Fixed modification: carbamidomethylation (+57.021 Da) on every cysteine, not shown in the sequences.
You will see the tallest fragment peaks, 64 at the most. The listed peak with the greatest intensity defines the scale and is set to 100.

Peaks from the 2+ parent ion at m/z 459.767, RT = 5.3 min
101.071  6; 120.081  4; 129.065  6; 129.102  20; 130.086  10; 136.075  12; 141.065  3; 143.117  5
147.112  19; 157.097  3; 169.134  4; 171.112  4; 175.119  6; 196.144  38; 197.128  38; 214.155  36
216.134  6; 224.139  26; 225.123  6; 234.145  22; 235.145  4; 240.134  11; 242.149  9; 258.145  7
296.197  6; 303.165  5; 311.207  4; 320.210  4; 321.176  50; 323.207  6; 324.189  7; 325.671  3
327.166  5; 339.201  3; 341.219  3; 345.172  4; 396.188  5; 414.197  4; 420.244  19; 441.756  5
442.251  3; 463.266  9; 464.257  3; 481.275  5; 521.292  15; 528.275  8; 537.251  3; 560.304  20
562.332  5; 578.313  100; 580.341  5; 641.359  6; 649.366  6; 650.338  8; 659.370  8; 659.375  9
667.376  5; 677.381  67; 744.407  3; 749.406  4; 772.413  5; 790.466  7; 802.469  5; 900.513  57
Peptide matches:
  QLVGTVSSK | 99%
Molecular formula: C39H71N11O14
Intensity explained: 63%
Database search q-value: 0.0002
Precursor neutral mass: 917.519 Da
Order not shown by the fragments: none
Fragment matches: 101.07 -> a1, 129.10 -> y1-H2O, 130.09 -> y1-NH3, 147.11 -> y1, 157.10 -> internal VG, 214.16 -> a2, 216.13 -> y2-H2O, 224.14 -> b2-H2O, 225.12 -> b2-NH3, 234.15 -> y2, 240.13 -> internal VGT-H2O, 242.15 -> b2, 258.15 -> internal VGT, 303.17 -> y3-H2O, 321.18 -> y3, 323.21 -> b3-H2O, 324.19 -> b3-NH3, 341.22 -> b3, 420.24 -> y4, 481.28 -> b5-H2O, 521.29 -> y5, 560.30 -> y6-H2O, 578.31 -> y6, 580.34 -> b6-H2O, 659.37 -> y7-H2O, 667.38 -> b7-H2O, 677.38 -> y7, 772.41 -> b8, 790.47 -> y8

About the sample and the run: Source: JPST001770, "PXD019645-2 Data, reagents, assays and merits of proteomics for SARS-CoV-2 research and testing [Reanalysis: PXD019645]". Digestion: trypsin. Mass spectrometer: Orbitrap Fusion Lumos.